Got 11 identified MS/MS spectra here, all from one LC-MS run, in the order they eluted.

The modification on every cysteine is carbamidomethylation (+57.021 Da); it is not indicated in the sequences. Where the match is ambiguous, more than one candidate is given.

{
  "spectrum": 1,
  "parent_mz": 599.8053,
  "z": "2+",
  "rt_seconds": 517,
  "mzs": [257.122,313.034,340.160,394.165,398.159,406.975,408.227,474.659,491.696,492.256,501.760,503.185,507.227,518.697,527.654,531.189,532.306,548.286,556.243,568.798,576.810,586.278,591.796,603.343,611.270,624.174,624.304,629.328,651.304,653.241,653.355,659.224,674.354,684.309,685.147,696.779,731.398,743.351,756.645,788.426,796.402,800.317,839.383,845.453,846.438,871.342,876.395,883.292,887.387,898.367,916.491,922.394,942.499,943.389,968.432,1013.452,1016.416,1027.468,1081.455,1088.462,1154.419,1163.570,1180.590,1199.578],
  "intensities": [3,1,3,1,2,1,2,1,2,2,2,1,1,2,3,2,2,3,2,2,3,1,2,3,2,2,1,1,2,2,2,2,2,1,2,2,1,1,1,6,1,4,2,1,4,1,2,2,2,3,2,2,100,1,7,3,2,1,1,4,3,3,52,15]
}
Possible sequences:
- QQPGGGAATGGGLK: very likely
Fragment annotation: 942.50 [y12]; 788.43 [y10]; 257.12 [b2]; 340.16 [internal QPGG]; 603.34 [y7]; 532.31 [y6]; 922.39 [b12-NH3]; 845.45 [y11]; 394.17 [b4-NH3]; 507.23 [b6-H2O]; 731.40 [y9]

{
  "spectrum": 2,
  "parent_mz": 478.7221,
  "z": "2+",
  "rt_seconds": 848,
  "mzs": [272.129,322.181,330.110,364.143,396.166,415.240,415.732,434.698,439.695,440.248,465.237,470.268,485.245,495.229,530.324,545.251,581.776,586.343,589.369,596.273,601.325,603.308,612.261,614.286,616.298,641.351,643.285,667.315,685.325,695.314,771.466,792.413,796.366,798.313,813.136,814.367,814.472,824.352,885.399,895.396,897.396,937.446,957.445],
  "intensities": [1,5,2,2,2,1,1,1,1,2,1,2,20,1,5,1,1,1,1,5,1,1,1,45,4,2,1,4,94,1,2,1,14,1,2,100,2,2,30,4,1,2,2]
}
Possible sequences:
- AAEAEYFR: near certain
Fragment annotation: 814.37 [y6]; 685.33 [y5]; 614.29 [y4]; 885.40 [y7]; 485.25 [y3]; 796.37 [y6-H2O]; 596.27 [y4-H2O]; 322.18 [y2]; 667.32 [y5-H2O]; 364.14 [internal AEY]; 434.70 [y7-NH3(2+)]

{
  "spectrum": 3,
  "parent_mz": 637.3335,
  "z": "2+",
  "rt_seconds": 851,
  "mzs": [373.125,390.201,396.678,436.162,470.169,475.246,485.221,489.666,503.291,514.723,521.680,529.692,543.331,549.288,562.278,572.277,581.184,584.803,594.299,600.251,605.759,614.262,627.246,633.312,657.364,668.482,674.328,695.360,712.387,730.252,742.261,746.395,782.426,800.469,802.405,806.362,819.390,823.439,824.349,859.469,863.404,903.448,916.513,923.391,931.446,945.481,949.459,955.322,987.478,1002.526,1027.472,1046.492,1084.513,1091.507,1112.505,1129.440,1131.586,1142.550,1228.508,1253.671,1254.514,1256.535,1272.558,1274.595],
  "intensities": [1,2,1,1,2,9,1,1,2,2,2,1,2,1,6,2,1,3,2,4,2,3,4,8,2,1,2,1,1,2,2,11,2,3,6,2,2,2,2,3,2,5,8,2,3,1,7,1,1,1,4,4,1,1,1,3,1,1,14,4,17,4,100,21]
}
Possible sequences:
- AASQGLLASPSSGK: very likely
Fragment annotation: 746.40 [y8]; 475.25 [y5]; 633.31 [y7]; 562.28 [y6]; 859.47 [y9]; 695.36 [b8-NH3]; 712.39 [b8]; 1131.59 [y12]

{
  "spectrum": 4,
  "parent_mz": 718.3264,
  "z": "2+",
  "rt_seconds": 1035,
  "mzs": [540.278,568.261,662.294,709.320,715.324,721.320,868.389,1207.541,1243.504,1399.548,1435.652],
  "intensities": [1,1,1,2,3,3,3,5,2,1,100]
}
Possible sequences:
- IDTTHFVCTEGR: very likely
Fragment annotation: 1207.54 [y10]; 721.32 [y6]; 868.39 [y7]; 709.32 [prec-H2O(2+)]

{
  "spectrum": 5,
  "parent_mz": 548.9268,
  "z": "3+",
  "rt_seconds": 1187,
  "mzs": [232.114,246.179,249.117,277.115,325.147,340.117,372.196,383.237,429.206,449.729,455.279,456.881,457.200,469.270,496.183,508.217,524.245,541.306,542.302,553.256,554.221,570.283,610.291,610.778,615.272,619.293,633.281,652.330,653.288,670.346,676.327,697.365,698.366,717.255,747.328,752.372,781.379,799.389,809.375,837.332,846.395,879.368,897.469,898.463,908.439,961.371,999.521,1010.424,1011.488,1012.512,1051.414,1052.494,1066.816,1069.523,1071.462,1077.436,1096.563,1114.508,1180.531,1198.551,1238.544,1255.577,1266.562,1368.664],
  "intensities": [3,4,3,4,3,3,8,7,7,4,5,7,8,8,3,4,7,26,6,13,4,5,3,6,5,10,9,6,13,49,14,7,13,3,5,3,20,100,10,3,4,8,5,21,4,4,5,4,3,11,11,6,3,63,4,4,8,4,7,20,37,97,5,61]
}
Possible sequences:
- EFLGEGNVEESAHVK: near certain
Fragment annotation: 799.39 [y7]; 1255.58 [y12]; 1069.52 [y10]; 1368.66 [y13]; 670.35 [y6]; 1238.54 [y12-NH3]; 541.31 [y5]; 898.46 [y8]; 1198.55 [y11]; 781.38 [y7-H2O]; 676.33 [y13-NH3(2+)]; 1012.51 [y9]; 619.29 [y12-H2O(2+)]; 633.28 [b6]; 372.20 [b3-H2O]; 429.21 [b4-H2O]; 1180.53 [y11-H2O]; 383.24 [y3]; 1052.49 [y10-NH3]; 652.33 [y6-H2O]; 747.33 [b7]; 615.27 [b6-H2O]; 277.12 [b2]; 449.73 [y8(2+)]; 246.18 [y2]; 846.40 [b8]; 249.12 [a2]

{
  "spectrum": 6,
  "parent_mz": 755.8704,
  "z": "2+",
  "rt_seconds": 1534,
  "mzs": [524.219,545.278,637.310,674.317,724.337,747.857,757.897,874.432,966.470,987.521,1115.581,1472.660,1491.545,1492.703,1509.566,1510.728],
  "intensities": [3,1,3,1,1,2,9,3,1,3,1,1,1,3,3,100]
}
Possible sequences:
- (-17.03)-QFHQLSLEQQNR: very likely
Fragment annotation: 1510.73 [prec]; 874.43 [y7]; 637.31 [b5]; 524.22 [b4]; 987.52 [y8]; 724.34 [b6]; 1115.58 [y9]; 545.28 [y4]; 674.32 [y5]; 966.47 [b8]

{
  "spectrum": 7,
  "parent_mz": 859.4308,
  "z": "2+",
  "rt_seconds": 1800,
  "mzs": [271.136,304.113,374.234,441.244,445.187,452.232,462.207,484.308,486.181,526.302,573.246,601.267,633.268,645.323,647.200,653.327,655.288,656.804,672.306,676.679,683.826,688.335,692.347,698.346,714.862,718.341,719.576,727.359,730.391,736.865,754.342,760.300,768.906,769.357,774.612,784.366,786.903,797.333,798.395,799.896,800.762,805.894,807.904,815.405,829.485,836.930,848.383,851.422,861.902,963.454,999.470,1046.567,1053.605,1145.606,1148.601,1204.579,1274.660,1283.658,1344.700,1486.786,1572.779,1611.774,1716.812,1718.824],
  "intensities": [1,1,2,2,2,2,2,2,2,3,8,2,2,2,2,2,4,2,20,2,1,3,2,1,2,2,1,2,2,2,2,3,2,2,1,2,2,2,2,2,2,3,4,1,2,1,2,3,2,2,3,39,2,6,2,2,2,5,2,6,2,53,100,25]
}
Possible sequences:
- ACAAAQVPMVLSTAATR: very likely
Fragment annotation: 1046.57 [y10]; 672.31 [b7]; 573.25 [b6]; 1486.79 [y15]; 655.29 [b7-NH3]; 999.47 [b10]; 445.19 [b5]; 1344.70 [y13]; 769.36 [b8]; 815.41 [y16-NH3(2+)]

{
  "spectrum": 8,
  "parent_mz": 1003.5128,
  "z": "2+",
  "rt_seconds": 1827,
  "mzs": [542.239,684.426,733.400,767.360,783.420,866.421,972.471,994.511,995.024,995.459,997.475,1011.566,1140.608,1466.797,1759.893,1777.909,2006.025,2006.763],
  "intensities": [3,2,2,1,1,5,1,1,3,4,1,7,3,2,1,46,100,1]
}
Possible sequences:
- VEPDTPQVEPETPVVELK: very likely
Fragment annotation: 2006.03 [prec]; 1777.91 [y16]; 1011.57 [y9]; 866.42 [b8]; 995.46 [b9]; 542.24 [b5]; 1140.61 [y10]; 684.43 [y6]; 767.36 [b7]; 994.51 [prec-H2O(2+)]; 1759.89 [y16-H2O]; 783.42 [y14(2+)]

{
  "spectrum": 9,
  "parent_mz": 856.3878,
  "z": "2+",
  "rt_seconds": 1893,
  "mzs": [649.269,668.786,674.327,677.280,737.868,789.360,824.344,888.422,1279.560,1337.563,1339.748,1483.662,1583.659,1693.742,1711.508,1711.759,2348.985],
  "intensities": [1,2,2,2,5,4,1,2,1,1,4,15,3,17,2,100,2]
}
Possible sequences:
- EVFGDEFVDHFGGTR: very likely
Fragment annotation: 1711.76 [prec]; 1483.66 [y13]; 789.36 [y7]; 674.33 [y6]; 888.42 [y8]; 677.28 [b6]; 1279.56 [y11]; 824.34 [b7]

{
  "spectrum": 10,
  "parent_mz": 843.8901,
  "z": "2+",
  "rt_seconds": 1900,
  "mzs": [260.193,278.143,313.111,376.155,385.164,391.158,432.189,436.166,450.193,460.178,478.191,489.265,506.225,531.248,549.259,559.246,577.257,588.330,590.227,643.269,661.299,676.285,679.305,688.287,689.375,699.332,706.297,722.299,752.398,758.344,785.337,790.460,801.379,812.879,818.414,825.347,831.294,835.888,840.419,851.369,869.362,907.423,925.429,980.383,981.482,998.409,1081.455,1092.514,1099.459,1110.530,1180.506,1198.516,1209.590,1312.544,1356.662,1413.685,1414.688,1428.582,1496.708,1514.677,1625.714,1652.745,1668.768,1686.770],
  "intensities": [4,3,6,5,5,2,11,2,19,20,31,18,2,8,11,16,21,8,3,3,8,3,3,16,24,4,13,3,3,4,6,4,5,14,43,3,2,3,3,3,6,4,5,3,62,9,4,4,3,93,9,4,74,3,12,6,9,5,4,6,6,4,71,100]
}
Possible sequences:
- DGTGFVEYETVNDLK: near certain
Fragment annotation: 1686.77 [prec]; 1110.53 [y9]; 1209.59 [y10]; 981.48 [y8]; 818.41 [y7]; 478.19 [b5]; 689.38 [y6]; 577.26 [b6]; 460.18 [b5-H2O]; 450.19 [a5]; 489.27 [y4]; 559.25 [b6-H2O]; 688.29 [b7-H2O]; 706.30 [b7]; 1356.66 [y11]; 549.26 [a6]; 998.41 [b9]; 1180.51 [b11-H2O]; 1414.69 [y12 iso1]; 588.33 [y5]; 869.36 [b8]; 313.11 [b4-H2O]; 1413.69 [y12]; 801.38 [y7-NH3]; 1092.51 [y9-H2O]; 1198.52 [b11]; 260.19 [y2]; 1081.46 [b10-H2O]; 1496.71 [y13-H2O]; 1099.46 [b10]; 1312.54 [b12]; 980.38 [b9-H2O]; 851.37 [b8-H2O]

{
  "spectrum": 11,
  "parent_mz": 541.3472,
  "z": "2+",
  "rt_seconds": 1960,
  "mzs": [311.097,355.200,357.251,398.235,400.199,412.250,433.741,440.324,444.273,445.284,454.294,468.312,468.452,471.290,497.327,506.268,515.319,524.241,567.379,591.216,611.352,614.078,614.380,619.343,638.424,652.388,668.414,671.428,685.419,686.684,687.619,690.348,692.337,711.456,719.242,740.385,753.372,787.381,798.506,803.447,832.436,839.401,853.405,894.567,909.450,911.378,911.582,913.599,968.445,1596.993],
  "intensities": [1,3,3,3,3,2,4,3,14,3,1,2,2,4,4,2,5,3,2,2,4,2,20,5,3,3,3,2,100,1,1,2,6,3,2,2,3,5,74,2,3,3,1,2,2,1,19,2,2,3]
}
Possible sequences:
- GLIIAVASPIK: near certain
Fragment annotation: 685.42 [y7]; 798.51 [y8]; 614.38 [y6]; 911.58 [y9]; 444.27 [y4]; 515.32 [y5]; 638.42 [b7]; 357.25 [y3]; 567.38 [b6]; 468.31 [b5]; 894.57 [y9-NH3]

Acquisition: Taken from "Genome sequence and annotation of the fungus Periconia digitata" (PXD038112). Species: Periconia digitata. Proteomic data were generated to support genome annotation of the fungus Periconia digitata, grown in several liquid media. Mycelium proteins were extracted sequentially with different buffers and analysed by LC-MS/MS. Sample conditions: strain: Y3 (CNCM I-4278); material: mycelium. Enzyme used for proteolysis: trypsin. Acquired on timsTOF Pro.